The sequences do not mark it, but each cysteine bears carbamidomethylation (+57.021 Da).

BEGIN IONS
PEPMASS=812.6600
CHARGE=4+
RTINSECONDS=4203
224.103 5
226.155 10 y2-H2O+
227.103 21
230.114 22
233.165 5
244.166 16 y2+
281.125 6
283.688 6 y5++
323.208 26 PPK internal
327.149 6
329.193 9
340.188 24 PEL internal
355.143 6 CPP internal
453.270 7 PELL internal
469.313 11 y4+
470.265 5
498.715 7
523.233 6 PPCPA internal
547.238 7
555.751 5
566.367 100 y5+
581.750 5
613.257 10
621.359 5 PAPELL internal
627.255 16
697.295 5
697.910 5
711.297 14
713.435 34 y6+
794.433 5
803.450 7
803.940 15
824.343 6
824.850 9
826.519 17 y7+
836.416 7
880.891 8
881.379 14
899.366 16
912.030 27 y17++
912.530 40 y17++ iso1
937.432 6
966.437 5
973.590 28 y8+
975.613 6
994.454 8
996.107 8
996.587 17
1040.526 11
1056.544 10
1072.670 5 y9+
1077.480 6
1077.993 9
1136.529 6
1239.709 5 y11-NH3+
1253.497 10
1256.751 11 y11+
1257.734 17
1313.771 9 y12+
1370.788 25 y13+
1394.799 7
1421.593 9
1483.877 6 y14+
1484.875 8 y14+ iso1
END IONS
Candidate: CDKTHTCPPCPAPELLGGPSVFLFPPKPK
Assignment confidence: very likely
Other candidates: none found
Matched intensity: 54%; Bonds covered: 12 of 28; Measured neutral mass: 3246.611 Da

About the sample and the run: Species of origin: Homo sapiens. Serum IgG affinity-purified on desmoglein (Dsg1/Dsg3); bound and unbound fractions, heavy chains analysed, digested and run by LC-MS/MS on a Q Exactive Plus. Recorded for this sample: material: serum antibodies; clinical group: pemphigus; extract: desmoglein affinity column unbound fraction; method: LC-MS/MS, Q Exactive Plus. The method of fragmentation was HCD.